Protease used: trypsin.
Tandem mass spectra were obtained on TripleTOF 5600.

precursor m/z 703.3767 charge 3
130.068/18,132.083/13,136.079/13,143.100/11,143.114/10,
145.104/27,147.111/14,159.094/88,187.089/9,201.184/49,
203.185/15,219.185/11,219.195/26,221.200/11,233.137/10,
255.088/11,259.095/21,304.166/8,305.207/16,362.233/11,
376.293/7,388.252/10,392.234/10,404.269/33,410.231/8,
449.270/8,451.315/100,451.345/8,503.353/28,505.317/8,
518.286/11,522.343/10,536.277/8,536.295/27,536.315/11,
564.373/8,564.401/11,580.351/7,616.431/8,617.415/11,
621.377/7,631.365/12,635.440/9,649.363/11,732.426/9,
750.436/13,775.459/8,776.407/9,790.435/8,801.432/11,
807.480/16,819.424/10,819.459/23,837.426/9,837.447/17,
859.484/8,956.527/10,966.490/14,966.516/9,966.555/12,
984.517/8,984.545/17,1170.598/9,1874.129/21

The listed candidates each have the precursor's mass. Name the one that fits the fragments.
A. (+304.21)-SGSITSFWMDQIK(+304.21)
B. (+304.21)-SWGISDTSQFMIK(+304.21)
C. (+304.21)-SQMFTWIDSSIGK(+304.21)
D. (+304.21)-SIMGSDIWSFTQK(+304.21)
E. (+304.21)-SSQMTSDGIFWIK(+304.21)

A

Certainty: 0.99
Marked peaks: imm W = 159.094 | b1 = 392.234 | b2 = 449.270 | y1 = 451.315 | b3-H2O = 518.286 | b3 = 536.295 | y2 = 564.401 | b4-H2O = 631.365 | b5-H2O = 732.426 | b5 = 750.436 | y4 = 807.480 | b6-H2O = 819.459 | b6 = 837.447 | a7 = 956.527 | b7-H2O = 966.516 | b7 = 984.517 | b8 = 1170.598